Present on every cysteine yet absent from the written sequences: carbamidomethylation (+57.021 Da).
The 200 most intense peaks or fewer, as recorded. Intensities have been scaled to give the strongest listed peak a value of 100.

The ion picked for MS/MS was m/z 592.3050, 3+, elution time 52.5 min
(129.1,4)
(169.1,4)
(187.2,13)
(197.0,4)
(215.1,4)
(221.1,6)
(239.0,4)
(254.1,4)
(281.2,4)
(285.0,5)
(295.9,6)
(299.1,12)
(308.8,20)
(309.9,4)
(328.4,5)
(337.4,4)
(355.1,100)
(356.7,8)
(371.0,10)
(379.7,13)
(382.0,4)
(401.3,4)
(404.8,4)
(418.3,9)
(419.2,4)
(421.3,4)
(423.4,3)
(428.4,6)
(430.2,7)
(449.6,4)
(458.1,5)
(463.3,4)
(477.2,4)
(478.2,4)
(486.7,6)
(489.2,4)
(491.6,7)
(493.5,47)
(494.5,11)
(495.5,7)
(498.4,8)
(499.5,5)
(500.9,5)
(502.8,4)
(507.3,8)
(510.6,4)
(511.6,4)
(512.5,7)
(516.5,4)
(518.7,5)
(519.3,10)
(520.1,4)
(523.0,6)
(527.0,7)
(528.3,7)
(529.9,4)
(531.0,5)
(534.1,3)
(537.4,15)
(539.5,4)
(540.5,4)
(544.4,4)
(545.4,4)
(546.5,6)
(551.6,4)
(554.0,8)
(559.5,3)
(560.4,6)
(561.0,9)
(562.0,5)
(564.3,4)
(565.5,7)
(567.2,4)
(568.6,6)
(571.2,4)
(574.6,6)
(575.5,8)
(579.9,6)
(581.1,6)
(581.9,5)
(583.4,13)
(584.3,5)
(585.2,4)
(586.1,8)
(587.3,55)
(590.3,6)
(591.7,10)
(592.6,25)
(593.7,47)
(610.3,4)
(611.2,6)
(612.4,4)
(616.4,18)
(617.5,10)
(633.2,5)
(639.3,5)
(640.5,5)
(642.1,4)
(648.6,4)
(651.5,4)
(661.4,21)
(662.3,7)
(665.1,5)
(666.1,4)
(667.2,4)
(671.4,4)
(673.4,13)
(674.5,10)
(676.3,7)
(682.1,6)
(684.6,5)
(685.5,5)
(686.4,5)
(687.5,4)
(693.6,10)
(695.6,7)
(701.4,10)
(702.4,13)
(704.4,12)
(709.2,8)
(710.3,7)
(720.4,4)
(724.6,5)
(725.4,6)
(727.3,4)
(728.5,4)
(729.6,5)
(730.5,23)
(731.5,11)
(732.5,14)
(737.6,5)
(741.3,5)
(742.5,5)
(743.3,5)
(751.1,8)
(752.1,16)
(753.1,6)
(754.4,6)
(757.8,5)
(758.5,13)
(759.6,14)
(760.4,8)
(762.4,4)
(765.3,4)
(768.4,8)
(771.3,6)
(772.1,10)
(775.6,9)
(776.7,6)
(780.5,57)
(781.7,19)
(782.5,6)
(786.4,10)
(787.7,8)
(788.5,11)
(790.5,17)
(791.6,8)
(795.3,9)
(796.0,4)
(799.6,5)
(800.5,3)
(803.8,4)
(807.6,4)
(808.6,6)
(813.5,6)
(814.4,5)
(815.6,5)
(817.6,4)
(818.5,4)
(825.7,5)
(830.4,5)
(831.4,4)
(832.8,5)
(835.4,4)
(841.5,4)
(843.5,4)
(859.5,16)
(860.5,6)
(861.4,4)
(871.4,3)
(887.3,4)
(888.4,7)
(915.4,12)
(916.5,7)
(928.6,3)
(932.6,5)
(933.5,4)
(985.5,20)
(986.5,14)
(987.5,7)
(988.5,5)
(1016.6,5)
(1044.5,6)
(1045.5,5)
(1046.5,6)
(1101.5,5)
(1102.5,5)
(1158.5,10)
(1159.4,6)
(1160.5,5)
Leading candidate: not identified

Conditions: In terms of species, the sample is from Homo sapiens. The sample: strain: HEK293 Flp-In T-REx; material: centrosome-nucleus complexes; extract: streptavidin pull-down (BioID). The protease here was trypsin. The measurements used Orbitrap Fusion as the mass spectrometer and CID for fragmentation. Fragment tolerance: 0.5 m/z.